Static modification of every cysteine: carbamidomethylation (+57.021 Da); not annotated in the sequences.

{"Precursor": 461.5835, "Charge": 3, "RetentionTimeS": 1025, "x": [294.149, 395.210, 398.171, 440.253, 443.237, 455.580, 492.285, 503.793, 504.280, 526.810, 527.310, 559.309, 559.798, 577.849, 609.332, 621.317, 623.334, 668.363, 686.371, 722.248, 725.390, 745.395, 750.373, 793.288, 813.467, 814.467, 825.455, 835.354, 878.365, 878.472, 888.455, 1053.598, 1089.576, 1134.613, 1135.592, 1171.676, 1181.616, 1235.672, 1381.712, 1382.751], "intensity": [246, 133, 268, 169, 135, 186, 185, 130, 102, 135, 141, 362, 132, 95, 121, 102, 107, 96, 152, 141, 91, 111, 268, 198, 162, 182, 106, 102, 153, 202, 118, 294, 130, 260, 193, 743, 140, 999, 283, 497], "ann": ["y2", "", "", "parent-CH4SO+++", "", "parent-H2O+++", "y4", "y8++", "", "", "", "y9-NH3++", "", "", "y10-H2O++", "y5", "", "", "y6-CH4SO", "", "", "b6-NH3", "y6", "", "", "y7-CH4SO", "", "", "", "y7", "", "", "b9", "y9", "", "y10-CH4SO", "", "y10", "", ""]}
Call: FTQKKEEVVM[+15.9949]K - 99%
Mods: oxidation on M10 | Elemental formula: C61H103N15O19S | Mass error: +0.8 ppm | Explained intensity: 54% | Cleavages seen: 8 of 10 | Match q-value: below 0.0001

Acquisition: The origin of the sample is Chryseobacterium nematophagum. Experimental condition: material: culture supernatant (secreted proteins); genotype: wild type; time: overnight culture; extract: TCA precipitation. The digesting enzyme was trypsin. MS used: timsTOF HT.